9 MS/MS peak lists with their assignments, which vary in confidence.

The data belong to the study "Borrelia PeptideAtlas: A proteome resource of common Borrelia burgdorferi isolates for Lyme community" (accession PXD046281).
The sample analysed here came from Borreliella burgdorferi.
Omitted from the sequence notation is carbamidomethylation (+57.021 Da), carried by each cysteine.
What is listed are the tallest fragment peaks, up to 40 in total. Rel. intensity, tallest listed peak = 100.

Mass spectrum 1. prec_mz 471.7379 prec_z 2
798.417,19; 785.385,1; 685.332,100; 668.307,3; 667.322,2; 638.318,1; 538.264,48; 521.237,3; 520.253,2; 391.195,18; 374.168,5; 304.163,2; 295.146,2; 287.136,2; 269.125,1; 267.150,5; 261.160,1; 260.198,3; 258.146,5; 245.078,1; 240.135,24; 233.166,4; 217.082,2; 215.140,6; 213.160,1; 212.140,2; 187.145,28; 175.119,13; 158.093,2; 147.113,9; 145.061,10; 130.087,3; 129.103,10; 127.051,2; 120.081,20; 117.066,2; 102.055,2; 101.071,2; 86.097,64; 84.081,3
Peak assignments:
ion	m/z
imm. L/I	86.10
imm. E	102.06
imm. F	120.08
y1-NH3	158.09
y1	175.12
int(SE)	217.08
int(IF-CO)	233.17
int(IF)	261.16
int(FF-CO)	267.15
y2-NH3	287.14
int(FF)	295.15
y2	304.16
y3-NH3	374.17
y3	391.20
y4-H2O	520.25
y4-NH3	521.24
y4	538.26
b5	638.32
y5-H2O	667.32
y5-NH3	668.31
y5	685.33
y6	798.42
Peptide: (ac)-TIFFSER selected as M+1 (prob. 0.90)
Calculated mass: 940.4654 Da

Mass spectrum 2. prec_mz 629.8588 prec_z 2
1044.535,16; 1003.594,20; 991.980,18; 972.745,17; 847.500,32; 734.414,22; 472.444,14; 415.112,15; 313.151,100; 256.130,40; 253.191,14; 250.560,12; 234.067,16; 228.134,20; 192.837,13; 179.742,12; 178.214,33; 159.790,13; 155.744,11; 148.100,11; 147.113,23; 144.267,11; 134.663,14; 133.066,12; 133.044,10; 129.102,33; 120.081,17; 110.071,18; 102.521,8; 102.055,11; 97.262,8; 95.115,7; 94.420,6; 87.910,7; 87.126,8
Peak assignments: no ion series assigned
Peptide: no peptide assigned

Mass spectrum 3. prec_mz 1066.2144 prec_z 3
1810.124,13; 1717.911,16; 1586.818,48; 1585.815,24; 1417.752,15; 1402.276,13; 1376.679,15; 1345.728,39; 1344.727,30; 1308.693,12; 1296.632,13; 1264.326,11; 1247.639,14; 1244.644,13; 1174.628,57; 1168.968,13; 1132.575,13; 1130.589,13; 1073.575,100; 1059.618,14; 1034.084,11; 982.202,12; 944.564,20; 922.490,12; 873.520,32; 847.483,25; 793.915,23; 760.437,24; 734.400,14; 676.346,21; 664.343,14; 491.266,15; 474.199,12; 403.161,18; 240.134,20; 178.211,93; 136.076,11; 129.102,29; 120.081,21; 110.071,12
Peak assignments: no ion series assigned
Peptide: none found

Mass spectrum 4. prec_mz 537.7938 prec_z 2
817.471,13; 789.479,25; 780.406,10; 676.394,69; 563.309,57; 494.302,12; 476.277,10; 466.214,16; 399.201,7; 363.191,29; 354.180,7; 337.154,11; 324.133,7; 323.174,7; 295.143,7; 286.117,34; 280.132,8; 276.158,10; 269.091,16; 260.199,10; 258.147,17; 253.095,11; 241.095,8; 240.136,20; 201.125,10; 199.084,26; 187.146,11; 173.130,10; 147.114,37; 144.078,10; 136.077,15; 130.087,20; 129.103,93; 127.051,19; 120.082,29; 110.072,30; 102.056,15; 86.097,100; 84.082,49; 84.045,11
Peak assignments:
ion	m/z
imm. Q-NH3	84.05
imm. K-NH3	84.08
imm. L/I	86.10
y1-H2O	129.10
y1-NH3	130.09
y1	147.11
y5	563.31
y6	676.39
y7	789.48
Peptide: (ac)-QN(deam)IITLN(deam)SK (prob. 0.75); (ac)-Q(deam)NIITLN(deam)SK (prob. 0.10); other (prob. 0.15)
Too few site-determining ions to place the modification firmly.

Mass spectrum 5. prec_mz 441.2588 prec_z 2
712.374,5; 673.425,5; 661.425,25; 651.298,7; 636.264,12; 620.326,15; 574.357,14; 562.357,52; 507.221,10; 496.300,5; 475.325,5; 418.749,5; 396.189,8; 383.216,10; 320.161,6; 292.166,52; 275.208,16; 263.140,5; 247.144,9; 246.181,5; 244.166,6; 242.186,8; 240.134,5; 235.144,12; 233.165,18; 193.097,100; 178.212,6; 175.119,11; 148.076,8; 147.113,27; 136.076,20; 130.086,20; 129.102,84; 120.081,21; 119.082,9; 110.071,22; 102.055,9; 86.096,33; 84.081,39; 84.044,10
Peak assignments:
ion	m/z
imm. K-NH3	84.08
imm. L/I	86.10
y1-H2O	129.10
y1-NH3	130.09
imm. Y	136.08
y1	147.11
y2	275.21
y4	475.33
Peptide: KN(deam)YSLKK (prob. 0.99)
Calculated mass: 880.5018 Da; Precursor error: +1.4 ppm

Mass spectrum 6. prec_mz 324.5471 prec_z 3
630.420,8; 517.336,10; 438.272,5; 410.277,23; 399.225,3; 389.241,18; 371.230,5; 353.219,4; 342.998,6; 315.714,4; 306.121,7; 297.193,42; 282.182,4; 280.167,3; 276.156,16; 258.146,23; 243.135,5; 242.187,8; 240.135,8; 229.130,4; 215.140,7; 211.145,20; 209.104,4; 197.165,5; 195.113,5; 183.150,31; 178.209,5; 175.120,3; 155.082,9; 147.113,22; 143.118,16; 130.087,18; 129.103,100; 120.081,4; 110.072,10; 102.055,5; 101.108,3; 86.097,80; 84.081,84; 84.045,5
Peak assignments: no ion series assigned
Peptide: no reliable match

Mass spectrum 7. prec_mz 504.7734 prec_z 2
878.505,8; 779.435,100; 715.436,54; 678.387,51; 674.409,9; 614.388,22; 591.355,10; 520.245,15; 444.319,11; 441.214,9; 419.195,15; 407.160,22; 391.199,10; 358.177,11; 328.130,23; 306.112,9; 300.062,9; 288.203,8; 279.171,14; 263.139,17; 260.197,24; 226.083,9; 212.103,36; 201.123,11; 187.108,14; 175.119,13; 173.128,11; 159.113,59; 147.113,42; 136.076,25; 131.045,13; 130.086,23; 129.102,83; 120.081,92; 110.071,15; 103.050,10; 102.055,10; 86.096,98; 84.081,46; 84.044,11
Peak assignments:
ion	m/z
imm. K-NH3	84.08
imm. L/I	86.10
a1	102.06
y1-H2O	129.10
y1-NH3	130.09
y1	147.11
a2	201.12
y2	260.20
int(SM(ox)A)	306.11
int(TSM(ox)A)	407.16
int(SM(ox)AI)	419.20
y4	444.32
y5	591.36
y6-CH4SO	614.39
y6	678.39
y7-CH4SO	715.44
y7	779.44
y8	878.51
Peptide: (ac)-SVTSM(ox)AILK selected as M+1 (prob. 0.90)
Calculated mass: 1006.5369 Da

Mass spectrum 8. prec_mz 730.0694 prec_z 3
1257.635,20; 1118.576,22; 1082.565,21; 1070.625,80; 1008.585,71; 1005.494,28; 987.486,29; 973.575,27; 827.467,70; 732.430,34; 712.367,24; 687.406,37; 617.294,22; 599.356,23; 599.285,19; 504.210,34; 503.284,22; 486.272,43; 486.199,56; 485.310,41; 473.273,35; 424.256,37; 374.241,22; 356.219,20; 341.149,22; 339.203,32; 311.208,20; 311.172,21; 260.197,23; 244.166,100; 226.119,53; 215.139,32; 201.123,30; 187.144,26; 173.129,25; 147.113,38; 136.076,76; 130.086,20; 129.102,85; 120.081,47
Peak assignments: no ion series assigned
Peptide: unidentified

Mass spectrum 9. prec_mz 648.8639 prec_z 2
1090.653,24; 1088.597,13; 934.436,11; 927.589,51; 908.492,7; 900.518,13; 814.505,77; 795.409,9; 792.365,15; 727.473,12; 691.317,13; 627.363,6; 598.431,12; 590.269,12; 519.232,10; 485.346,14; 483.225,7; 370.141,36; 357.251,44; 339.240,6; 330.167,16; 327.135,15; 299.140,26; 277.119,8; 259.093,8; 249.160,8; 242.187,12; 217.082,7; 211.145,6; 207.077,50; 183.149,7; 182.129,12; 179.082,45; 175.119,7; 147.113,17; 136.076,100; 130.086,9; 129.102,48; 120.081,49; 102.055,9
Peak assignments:
ion	m/z
imm. E	102.06
y1-H2O	129.10
y1-NH3	130.09
imm. Y	136.08
y1	147.11
int(PI-CO)	183.15
int(PI)	211.15
int(SE)	217.08
y2-H2O	242.19
int(LSE)	330.17
y3-H2O	339.24
y3	357.25
y4	485.35
y5	598.43
y6	727.47
y7	814.51
y8	927.59
y9	1090.65
Peptide: (ac)-YYLSELKPIK selected as M+1 (prob. 0.90)
Calculated mass: 1294.7173 Da